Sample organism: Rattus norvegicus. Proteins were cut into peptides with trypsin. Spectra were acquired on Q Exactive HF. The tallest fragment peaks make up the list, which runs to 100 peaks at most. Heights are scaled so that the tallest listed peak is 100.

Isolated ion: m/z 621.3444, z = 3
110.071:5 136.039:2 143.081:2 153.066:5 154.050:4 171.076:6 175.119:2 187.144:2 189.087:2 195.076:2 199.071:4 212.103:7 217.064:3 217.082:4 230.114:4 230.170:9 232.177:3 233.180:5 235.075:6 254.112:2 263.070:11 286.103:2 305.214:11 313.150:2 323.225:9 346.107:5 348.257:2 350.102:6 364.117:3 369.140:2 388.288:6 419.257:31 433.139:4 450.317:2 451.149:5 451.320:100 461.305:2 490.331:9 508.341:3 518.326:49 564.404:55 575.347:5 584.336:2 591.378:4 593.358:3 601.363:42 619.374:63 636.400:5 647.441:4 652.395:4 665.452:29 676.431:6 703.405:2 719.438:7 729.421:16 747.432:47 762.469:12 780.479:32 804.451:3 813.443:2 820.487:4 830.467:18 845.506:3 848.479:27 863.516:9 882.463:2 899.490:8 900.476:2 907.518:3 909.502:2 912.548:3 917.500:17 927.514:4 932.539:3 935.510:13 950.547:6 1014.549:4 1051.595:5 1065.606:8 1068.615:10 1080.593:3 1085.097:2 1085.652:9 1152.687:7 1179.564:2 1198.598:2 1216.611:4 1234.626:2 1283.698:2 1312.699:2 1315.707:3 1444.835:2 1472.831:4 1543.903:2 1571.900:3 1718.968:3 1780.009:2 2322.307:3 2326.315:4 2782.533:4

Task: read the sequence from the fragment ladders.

The precursor sits at m/z 621.3444 with charge 3+, so the neutral mass is 1861.011 Da.

y ladder, read from the C-terminal end, beginning with water plus a proton (19.018):
y1 451.320: +432.302 = K(+304.21)
y2 564.404: +113.084 = L/I
y3 665.452: +101.048 = T
y4 780.479: +115.027 = D
y5 927.514: +147.035 = M(+15.99)
y6 1014.549: +87.035 = S
Last y -> MH+ (whole peptide): 847.47 = unidentified residues

Reading from the N-terminal end, the b series starts at a proton (1.007):
b1 419.257: +418.250 = N with the terminal +304.21
b2 518.326: +99.069 = V
b3 619.374: +101.048 = T
b4 747.432: +128.058 = Q
b5 848.479: +101.047 = T
b6 935.510: +87.031 = S

It matches [TMTpro]-NVTQTSM[Oxidation]DTLK[TMTpro], which is 1861.011 Da by calculation. The masses do not tell L from I, so that choice is not read from the ladders.

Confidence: secure
Peaks accounted for:
m/z 171.076: int. TS-H2O
m/z 189.087: int. TS
m/z 199.071: int. DT-H2O
m/z 212.103: int. TQ-H2O
m/z 217.064: int. SM[Oxidation]-H2O
m/z 217.082: int. DT
m/z 230.114: int. TQ
m/z 235.075: int. SM[Oxidation]
m/z 263.070: int. M[Oxidation]D
m/z 305.214: intact tag
m/z 346.107: int. M[Oxidation]DT-H2O
m/z 350.102: int. SM[Oxidation]D
m/z 364.117: int. M[Oxidation]DT
m/z 419.257: b1
m/z 451.149: int. TSM[Oxidation]D
m/z 451.320: y1
m/z 490.331: a2
m/z 518.326: b2
m/z 564.404: y2
m/z 591.378: a3
m/z 601.363: b3-H2O
m/z 619.374: b3
m/z 647.441: y3-H2O
m/z 665.452: y3
m/z 719.438: a4
m/z 729.421: b4-H2O
m/z 747.432: b4
m/z 762.469: y4-H2O
m/z 780.479: y4
m/z 820.487: a5
m/z 830.467: b5-H2O
m/z 848.479: b5
m/z 863.516: y5-CH4SO
m/z 907.518: a6
m/z 909.502: y5-H2O
m/z 917.500: b6-H2O
m/z 927.514: y5
m/z 935.510: b6
m/z 950.547: y6-CH4SO
m/z 1014.549: y6
m/z 1051.595: y7-CH4SO
m/z 1179.564: b8-H2O
m/z 1234.626: b9-CH4SO